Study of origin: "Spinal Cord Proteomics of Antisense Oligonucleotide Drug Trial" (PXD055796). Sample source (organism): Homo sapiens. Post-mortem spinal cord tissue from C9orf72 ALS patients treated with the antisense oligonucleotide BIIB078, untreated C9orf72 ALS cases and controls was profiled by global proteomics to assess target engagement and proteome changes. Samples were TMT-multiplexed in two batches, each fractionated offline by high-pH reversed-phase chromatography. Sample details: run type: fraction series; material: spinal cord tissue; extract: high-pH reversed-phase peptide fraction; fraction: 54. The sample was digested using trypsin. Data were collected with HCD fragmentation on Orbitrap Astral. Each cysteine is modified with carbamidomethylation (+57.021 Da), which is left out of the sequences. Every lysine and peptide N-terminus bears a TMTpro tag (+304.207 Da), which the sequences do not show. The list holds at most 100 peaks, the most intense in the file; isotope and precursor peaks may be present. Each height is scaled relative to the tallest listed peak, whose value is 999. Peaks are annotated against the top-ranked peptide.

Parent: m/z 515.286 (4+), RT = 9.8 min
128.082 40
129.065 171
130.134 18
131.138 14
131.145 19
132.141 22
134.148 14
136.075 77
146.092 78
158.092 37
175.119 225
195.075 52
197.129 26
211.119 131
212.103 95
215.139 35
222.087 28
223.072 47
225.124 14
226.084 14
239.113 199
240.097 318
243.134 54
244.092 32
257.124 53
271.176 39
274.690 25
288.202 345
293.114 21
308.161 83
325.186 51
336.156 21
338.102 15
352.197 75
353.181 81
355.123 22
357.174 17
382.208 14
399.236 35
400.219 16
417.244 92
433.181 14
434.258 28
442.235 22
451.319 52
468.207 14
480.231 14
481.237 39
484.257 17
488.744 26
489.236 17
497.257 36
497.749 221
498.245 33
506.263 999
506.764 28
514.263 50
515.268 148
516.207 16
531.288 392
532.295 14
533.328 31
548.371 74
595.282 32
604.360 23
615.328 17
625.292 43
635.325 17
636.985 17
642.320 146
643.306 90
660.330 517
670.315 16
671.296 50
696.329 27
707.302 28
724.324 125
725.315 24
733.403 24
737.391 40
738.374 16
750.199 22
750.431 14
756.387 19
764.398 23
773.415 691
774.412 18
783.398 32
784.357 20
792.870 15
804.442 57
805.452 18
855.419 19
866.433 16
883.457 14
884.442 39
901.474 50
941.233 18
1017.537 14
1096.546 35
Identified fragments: 451.319 y1 +K, 548.371 y2 +P, 274.690 y2²⁺, 750.431 y4 +SD, 382.208 y11⁴⁺, 434.258 b1 +E, 533.328 b2 +V, 604.360 b3 +A, 733.403 b4 +E, 804.442 b5 +A, 1096.546 b7 +YE, 136.075 imm. Y, 130.134 reporter, 131.138 reporter, 131.145 reporter, 132.141 reporter, 134.148 reporter, 805.452 b5 M+1
Putative peptide: EVAEAYEVLSDPK, probability 0.90
Share of listed intensity explained: 8% | Cleavages seen: 9 of 12 | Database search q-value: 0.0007 | Protein's organism: Homo sapiens | Measured neutral mass: 2057.115 Da